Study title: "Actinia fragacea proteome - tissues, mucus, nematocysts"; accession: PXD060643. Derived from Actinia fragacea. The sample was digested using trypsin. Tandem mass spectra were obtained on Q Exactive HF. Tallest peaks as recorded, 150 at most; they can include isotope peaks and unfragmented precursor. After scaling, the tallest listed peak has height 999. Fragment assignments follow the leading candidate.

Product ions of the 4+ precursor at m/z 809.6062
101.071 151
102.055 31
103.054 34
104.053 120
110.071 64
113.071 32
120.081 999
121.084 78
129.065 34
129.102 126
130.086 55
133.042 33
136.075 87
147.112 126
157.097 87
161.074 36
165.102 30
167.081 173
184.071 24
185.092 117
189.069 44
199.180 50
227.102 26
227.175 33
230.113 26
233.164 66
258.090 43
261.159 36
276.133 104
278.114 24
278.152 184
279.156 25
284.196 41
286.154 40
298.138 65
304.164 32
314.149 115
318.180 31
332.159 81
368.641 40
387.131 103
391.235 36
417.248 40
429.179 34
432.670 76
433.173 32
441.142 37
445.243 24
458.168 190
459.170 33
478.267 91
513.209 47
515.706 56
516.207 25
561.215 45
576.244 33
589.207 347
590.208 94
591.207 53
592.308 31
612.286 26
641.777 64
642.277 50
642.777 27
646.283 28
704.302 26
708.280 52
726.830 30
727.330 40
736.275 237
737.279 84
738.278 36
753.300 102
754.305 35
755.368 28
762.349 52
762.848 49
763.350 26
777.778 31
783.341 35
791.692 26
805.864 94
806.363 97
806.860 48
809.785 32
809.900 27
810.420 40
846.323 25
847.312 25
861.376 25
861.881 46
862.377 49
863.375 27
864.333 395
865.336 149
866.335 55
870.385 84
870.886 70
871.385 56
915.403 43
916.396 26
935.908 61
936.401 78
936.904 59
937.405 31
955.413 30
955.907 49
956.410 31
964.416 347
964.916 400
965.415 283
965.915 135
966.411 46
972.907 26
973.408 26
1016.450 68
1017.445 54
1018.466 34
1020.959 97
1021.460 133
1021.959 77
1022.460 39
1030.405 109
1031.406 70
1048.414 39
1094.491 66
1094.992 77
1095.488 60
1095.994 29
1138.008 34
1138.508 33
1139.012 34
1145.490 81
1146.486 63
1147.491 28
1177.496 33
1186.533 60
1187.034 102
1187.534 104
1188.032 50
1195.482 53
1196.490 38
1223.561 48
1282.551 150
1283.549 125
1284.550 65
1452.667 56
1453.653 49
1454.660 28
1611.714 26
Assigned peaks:
* 147.11 = y1
* 278.15 = y2
* 391.24 = y3
* 478.27 = y4
* 592.31 = y5
* 755.37 = y6
* 915.40 = y7
* 1016.45 = y8
* 1145.49 = y9
* 1282.55 = y10
* 641.78 = y10++
* 726.83 = y12++
* 762.35 = y13++
* 805.86 = y14++
* 870.39 = y15++
* 935.91 = y16++
* 964.42 = y17++
* 1020.96 = y18++
* 1094.49 = y19++
* 1138.01 = y20++
* 1186.53 = y21++
* 258.09 = b2
* 387.13 = b3
* 458.17 = b4
* 589.21 = b5
* 736.28 = b6
* 864.33 = b7
* 1048.41 = b9
* 1195.48 = b10
* 129.10 = y1-H2O
* 130.09 = y1-NH3
* 861.38 = y15-H2O++
* 861.88 = y15-NH3++
* 955.41 = y17-H2O++
* 955.91 = y17-NH3++
* 846.32 = b7-H2O
* 847.31 = b7-NH3
* 1030.41 = b9-H2O
* 133.04 = a1
* 561.22 = a5
* 708.28 = a6
* 129.07 = internal AG
* 157.10 = internal PS-CO
* 161.07 = internal GM-CO
* 167.08 = internal PS-H2O
* 185.09 = internal PS
* 189.07 = internal GM
* 227.10 = internal PE
* 233.16 = internal FL-CO
* 261.16 = internal FL
* 276.13 = internal FQ
* 278.11 = internal YN
* 298.14 = internal PEA
* 314.15 = internal PSF-H2O
* 318.18 = internal FLG
* 332.16 = internal PSF
* 429.18 = internal PEAM
* 445.24 = internal PSFL
* 576.24 = internal PEAMF
* 704.30 = internal PEAMFQ
* 101.07 = imm(Q)
* 102.06 = imm(E)
* 104.05 = imm(M)
* 110.07 = imm(H)
* 120.08 = imm(F)
* 136.08 = imm(Y)
* 121.08 = imm(F) isotope
* 279.16 = y2 isotope
* 459.17 = b4 isotope
* 590.21 = b5 isotope
* 591.21 = b5 2nd isotope
* 642.28 = y10++ isotope
* 642.78 = y10++ 2nd isotope
* 727.33 = y12++ isotope
* 737.28 = b6 isotope
* 738.28 = b6 2nd isotope
* 762.85 = y13++ isotope
* 763.35 = y13++ 2nd isotope
* 806.36 = y14++ isotope
* 806.86 = y14++ 2nd isotope
* 862.38 = y15-NH3++ isotope
* 865.34 = b7 isotope
* 866.34 = b7 2nd isotope
* 870.89 = y15++ isotope
* 871.39 = y15++ 2nd isotope
* 956.41 = y17-NH3++ isotope
* 964.92 = y17++ isotope
* 965.42 = y17++ 2nd isotope
* 965.92 = y17++ 3rd isotope
* 1017.45 = y8 isotope
* 1021.46 = y18++ isotope
* 1021.96 = y18++ 2nd isotope
* 1022.46 = y18++ 3rd isotope
* 1031.41 = b9-H2O isotope
* 1094.99 = y19++ isotope
* 1095.49 = y19++ 2nd isotope
* 1095.99 = y19++ 3rd isotope
* 1138.51 = y20++ isotope
* 1139.01 = y20++ 2nd isotope
* 1146.49 = y9 isotope
* 1147.49 = y9 2nd isotope
* 1187.03 = y21++ isotope
* 1187.53 = y21++ 2nd isotope
* 1188.03 = y21++ 3rd isotope
* 1196.49 = b10 isotope
* 1283.55 = y10 isotope
* 1284.55 = y10 2nd isotope
Likeliest peptide: C(cam)PEAMFQPSFLGMESAGIHETC(cam)YNSIMK
Est. probability: 0.98
Runners-up: none
Precursor error: +0.1 ppm | Protein: Actin, cytoplasmic-like (LOC116301916, A0A6P8IJM9) | Neutral mass: 3234.396 Da